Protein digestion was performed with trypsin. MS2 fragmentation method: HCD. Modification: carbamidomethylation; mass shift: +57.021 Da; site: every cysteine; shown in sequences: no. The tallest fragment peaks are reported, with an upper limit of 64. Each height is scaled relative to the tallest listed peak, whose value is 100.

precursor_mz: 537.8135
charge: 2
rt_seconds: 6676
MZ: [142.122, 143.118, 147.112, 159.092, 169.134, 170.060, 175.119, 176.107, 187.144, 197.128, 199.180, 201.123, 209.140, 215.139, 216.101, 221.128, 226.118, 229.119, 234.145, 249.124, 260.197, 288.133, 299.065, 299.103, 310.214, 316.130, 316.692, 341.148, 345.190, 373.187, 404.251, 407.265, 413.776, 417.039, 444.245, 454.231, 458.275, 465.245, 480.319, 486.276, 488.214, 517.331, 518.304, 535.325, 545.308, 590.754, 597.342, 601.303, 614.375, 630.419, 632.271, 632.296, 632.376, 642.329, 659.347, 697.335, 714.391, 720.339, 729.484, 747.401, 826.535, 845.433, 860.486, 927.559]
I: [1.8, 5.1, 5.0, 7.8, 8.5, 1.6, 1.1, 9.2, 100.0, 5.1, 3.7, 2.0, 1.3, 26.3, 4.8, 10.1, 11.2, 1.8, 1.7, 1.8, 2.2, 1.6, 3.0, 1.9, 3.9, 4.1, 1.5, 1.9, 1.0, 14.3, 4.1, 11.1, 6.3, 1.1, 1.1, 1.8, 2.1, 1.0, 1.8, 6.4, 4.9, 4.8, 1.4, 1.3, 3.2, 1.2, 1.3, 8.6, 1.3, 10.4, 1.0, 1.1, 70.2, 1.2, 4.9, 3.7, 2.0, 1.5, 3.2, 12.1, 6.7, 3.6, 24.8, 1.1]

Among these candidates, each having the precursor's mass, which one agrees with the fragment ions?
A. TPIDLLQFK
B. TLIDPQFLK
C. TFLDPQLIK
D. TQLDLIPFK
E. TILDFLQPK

Answer: B

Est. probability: 99%
Fragment matches: y1 (147.11) | y2 (260.20) | y3 (407.27) | y4 (535.33) | y5 (632.38) | y5++ (316.69) | y6 (747.40) | y7 (860.49) | b2 (215.14) | b2-H2O (197.13) | b3-H2O (310.21) | a2 (187.14) | ID-CO internal (201.12) | PQ internal (226.12) | ID internal (229.12) | DPQ internal (341.15) | PQF internal (373.19) | IDPQ internal (454.23) | DPQF internal (488.21)
Probably co-isolated: FTPVLIGISK (2+, m/z 537.83): y2 (234.15) | b2 (249.12) | y4 (404.25) | y5 (517.33) | y6 (630.42) | y7 (729.48) | y8 (826.54)